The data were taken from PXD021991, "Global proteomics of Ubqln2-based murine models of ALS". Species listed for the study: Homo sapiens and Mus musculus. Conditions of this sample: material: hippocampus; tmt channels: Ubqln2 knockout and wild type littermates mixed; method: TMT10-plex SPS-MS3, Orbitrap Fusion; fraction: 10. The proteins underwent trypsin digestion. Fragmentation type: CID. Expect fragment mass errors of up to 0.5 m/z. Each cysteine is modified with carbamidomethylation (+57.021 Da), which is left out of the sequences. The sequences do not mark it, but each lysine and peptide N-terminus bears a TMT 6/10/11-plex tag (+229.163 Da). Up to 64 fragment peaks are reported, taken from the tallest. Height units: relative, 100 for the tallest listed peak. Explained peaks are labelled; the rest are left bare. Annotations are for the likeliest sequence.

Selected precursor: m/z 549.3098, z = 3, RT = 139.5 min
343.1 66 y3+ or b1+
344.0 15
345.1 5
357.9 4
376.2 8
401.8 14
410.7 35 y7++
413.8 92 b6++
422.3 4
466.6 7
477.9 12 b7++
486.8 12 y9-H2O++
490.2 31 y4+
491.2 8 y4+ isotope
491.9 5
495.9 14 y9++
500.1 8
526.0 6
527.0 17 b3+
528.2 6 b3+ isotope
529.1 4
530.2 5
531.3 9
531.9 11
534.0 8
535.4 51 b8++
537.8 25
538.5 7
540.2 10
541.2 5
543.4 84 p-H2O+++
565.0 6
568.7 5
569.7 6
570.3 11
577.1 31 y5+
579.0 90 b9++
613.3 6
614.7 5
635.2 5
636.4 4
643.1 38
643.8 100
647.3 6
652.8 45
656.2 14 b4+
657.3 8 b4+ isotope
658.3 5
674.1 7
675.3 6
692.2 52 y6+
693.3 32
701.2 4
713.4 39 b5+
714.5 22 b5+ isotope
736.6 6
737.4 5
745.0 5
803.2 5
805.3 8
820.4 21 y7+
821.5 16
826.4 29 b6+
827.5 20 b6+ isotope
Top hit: LAIEGLQDSFPAR
Conf.: 99%
Chemical formula: C71[13C]4H121N18[15N]O22
Calculated mass: 1644.9038 Da
Error: +2.3 ppm
Share of listed intensity explained: 60%
Residues the ladder does not order: L1-I3, F10-R13